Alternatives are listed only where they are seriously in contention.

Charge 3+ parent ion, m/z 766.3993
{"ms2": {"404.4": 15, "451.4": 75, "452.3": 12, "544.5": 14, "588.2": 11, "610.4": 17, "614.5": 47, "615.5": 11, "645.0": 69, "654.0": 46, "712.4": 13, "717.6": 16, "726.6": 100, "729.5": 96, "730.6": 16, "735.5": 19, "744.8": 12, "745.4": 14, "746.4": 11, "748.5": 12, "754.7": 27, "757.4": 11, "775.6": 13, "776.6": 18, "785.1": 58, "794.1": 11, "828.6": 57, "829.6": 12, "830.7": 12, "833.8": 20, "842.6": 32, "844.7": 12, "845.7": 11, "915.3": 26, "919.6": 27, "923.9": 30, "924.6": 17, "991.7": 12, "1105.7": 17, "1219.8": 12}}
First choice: (tmtpro)-VQNEGSWNSYVDYK(tmtpro) (confidence 99%)
Chemical formula: C91[13C]14H155N21[15N]4O32
Precursor mass error: +6.1 ppm
Share of listed intensity explained: 77%
Organism: Homo sapiens
Measured neutral mass: 2296.176 Da
Explained peaks: [(404.4, "b1"), (451.4, "y1"), (452.3, "y1 isotope"), (544.5, "b7-H2O^2+"), (610.4, "b8^2+"), (614.5, "y2"), (615.5, "y2 isotope"), (645.0, "b9-H2O^2+"), (654.0, "b9^2+"), (726.6, "b10-H2O^2+"), (729.5, "y3"), (730.6, "y3 isotope"), (735.5, "b10^2+"), (757.4, "b4-H2O"), (775.6, "b4"), (785.1, "b11^2+"), (828.6, "y4"), (829.6, "y4 isotope"), (842.6, "b12^2+"), (919.6, "b6"), (923.9, "b13^2+"), (991.7, "y5"), (1105.7, "b7"), (1219.8, "b8")]

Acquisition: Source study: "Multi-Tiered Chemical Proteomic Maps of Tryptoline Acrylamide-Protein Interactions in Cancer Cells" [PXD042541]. The sample is from Homo sapiens. Conditions of this sample: strain: Ramos; material: cells. The proteins were cleaved with trypsin. Acquired with CID fragmentation. The fragment scans are low resolution (about ±0.5 m/z).